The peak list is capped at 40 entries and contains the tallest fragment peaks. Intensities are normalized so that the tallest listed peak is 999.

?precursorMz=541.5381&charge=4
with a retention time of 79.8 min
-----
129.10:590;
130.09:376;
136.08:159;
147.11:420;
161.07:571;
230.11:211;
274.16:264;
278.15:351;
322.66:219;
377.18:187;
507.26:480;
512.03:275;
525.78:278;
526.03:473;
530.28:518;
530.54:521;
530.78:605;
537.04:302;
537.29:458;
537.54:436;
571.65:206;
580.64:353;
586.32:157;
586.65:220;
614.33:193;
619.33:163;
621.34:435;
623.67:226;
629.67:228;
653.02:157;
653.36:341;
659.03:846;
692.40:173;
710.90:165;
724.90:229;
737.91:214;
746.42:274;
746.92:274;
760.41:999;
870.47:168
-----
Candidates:
  [+57.0215]-MIRYC[+57.0215]SVIRVIAHTQMK (75%)
Fragment annotation: y1-H2O at 129.10; y1-NH3 at 130.09; immonium Y at 136.08; y1 at 147.11; a1 at 161.07; int. TQ at 230.11; a2 at 274.16; y2 at 278.15; y5 2+ at 322.66; y4 at 507.26; precursor-H2O 4+ at 537.04; precursor-NH3 4+ at 537.29; precursor-NH3 4+ isotope at 537.54; b14 3+ at 586.65; y15 3+ at 621.34; y16 3+ at 659.03; b11 2+ at 724.90; b12 2+ at 760.41; b14-H2O 2+ at 870.47

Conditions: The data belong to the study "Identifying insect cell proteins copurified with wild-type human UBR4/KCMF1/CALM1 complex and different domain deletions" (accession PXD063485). The sample was sourced from Trichoplusia ni. Sample conditions: strain: High Five cells; material: purified recombinant human UBR4/KCMF1/CALM1 complex with copurified insect proteins; extract: HisTrap affinity and size-exclusion purification. enzyme=trypsin. MS2 spectra: HCD, acquired on Orbitrap Exploris 480.